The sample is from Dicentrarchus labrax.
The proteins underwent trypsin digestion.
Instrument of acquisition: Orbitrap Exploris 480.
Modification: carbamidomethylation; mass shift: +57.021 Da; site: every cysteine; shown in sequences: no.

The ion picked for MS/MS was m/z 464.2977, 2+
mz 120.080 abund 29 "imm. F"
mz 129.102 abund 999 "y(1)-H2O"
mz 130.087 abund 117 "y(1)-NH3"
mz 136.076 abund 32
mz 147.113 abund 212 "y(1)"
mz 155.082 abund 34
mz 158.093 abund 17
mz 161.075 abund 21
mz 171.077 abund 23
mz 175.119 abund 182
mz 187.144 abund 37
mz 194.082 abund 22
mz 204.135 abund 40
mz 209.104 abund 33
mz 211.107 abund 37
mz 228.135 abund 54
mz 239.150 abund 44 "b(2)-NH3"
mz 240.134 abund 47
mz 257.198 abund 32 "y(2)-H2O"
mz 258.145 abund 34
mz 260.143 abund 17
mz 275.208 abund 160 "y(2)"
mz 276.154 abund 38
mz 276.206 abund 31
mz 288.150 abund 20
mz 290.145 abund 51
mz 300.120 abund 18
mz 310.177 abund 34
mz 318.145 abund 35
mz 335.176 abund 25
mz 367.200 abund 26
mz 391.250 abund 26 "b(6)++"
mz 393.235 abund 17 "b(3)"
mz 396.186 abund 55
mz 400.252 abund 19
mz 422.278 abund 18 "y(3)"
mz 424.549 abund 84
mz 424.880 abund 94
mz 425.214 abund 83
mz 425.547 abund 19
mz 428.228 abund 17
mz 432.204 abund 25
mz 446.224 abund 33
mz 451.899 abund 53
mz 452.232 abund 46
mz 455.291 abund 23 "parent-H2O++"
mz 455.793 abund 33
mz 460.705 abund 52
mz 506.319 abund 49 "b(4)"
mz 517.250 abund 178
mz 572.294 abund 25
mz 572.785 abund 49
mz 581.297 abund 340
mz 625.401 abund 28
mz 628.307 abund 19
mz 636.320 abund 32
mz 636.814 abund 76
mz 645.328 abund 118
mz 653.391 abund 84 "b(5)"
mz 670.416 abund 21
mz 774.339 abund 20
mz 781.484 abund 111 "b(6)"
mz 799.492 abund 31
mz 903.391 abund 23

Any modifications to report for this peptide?
No modifications to list.

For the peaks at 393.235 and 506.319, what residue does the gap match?
The step is 113.084; leucine or isoleucine (L/I) has residue mass 113.084 and matches it.

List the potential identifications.
VRHIFKK (95%)

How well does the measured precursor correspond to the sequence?
Theory gives m/z 464.2980; the error is then -0.6 ppm.

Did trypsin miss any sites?
The peptide has 2, after R2 and K6.

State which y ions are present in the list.
y1, y2 and y3.